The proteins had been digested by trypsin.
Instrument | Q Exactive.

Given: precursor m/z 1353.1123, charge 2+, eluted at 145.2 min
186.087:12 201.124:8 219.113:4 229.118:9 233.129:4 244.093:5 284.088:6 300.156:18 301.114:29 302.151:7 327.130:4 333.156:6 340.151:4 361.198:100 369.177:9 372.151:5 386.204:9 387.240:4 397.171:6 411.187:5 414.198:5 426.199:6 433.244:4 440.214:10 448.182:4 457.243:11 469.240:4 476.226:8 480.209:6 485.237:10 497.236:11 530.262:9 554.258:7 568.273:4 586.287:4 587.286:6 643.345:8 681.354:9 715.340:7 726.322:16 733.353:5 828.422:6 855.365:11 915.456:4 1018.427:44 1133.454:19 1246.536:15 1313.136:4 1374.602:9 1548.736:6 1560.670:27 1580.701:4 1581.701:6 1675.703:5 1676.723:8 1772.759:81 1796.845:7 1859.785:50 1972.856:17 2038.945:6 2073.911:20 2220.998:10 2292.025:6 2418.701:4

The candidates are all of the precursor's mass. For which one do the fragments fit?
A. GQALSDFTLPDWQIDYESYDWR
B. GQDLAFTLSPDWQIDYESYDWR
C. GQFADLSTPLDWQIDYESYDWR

B
b and y ions with a match: 13 for A, 21 for B and 13 for C.

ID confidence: secure
Interpreted peaks: 361.198 (y2), 1772.759 (y13), 1859.785 (y14), 1018.427 (y7), 301.114 (b3), 1560.670 (y11), 2073.911 (y16), 1133.454 (y8), 300.156 (int. DLA), 1972.856 (y15), 726.322 (y5), 1246.536 (y9), 186.087 (b2), 457.243 (a5), 855.365 (y6), 485.237 (b5), 2220.998 (y17), 1374.602 (y10), 229.118 (int. DL), 386.204 (a4), 201.124 (int. LS), 476.226 (y3), 715.340 (b7-18), 828.422 (b8-18), 284.088 (b3-17), 397.171 (b4-17), 2292.025 (y18), 733.353 (b7), 1675.703 (y12), 414.198 (b4), 244.093 (int. QD), 915.456 (b9-18), 433.244 (int. LAFT), 219.113 (int. AF)